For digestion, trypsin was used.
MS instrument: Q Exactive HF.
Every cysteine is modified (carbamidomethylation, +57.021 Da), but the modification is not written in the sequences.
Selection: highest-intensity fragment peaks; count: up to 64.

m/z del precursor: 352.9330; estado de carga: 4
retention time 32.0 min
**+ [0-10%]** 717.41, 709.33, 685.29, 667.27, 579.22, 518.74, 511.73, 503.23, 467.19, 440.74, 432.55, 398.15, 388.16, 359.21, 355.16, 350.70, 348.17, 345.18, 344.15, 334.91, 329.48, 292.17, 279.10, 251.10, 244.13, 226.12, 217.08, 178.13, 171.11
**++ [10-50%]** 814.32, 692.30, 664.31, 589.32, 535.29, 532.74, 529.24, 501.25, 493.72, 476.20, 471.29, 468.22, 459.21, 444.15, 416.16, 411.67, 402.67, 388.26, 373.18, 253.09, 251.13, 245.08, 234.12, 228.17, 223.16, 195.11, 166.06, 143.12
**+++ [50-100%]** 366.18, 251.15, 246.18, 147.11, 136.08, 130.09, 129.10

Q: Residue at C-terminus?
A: K (lysine).

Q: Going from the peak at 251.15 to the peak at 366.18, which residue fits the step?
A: With a residue mass of 115.03, aspartate (D) matches the gap of 115.03.

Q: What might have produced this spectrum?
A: LHDYYKDEVVK
Assignment confidence: 0.99
Alternative assignments: nothing close

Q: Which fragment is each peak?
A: 129.10 y1-H2O, 130.09 y1-NH3, 136.08 immonium Y, 147.11 y1, 217.08 internal DE-CO, 223.16 a2, 228.17 y2-H2O, 244.13 internal KD, 245.08 internal DE, 246.18 y2, 251.10 internal DY-CO, 251.15 b2, 253.09 internal HD, 279.10 internal DY, 292.17 internal YK, 344.15 internal DEV, 348.17 b3-H2O, 350.70 y6-NH3++, 359.21 y6++, 366.18 b3, 416.16 internal HDY, 432.55 y10+++, 440.74 y7++, 459.21 b7-H2O++, 468.22 b7++, 501.25 a4, 529.24 b4, 532.74 b8++, 579.22 internal HDYY, 589.32 y5, 664.31 a5, 692.30 b5, 717.41 y6